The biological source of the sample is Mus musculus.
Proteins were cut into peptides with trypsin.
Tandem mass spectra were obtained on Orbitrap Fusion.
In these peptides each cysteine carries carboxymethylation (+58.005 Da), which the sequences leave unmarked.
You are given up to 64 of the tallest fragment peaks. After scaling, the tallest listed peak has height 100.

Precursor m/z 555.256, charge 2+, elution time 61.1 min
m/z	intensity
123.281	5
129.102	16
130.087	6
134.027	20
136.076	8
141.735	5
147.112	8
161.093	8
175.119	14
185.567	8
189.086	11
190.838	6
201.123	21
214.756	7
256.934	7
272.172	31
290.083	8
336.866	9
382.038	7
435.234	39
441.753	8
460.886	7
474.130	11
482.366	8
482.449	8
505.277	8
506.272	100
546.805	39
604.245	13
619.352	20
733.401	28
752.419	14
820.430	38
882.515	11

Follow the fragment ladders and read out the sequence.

Precursor at m/z 555.256 and 2+, hence neutral mass 1108.497 Da.

y series, C-terminal residue first, counted from water plus a proton (19.018):
y1 175.119: +156.101 = R
y2 272.172: +97.053 = P
y3 435.234: +163.062 = Y
y4 506.272: +71.038 = A
y5 619.352: +113.080 = L/I
y6 733.401: +114.049 = N
y7 820.430: +87.029 = S
The gap from the last y ion to the whole peptide (MH+) is 289.07, which corresponds to a gap that may be C(+58.01) + Q (this step gives no order)

Here is the b series, read from the N-terminus and starting from a proton (1.007):
b? 290.083: +289.076 = a gap that may be C(+58.01) + Q (this step gives no order)
b? 604.245: +314.162 = a gap that may be K + W (this step gives no order)

Sequence with mass gaps: <289.076>SNLAYPR. L is written for L/I.

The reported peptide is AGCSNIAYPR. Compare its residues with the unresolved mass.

The gap of 289.076 is AGC[Carboxymethyl], calculated 289.073.
Its calculated mass is 1108.497 Da, and the precursor gives 1108.497.

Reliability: 0.99
Annotation: {"y(1)": 175.119, "y(2)": 272.172, "y(3)": 435.234, "y(4)": 506.272, "y(5)": 619.352, "y(6)": 733.401, "y(7)": 820.430, "b(3)": 290.083, "b(6)": 604.245, "b(5)-NH3": 474.130, "Imm-Y": 136.076}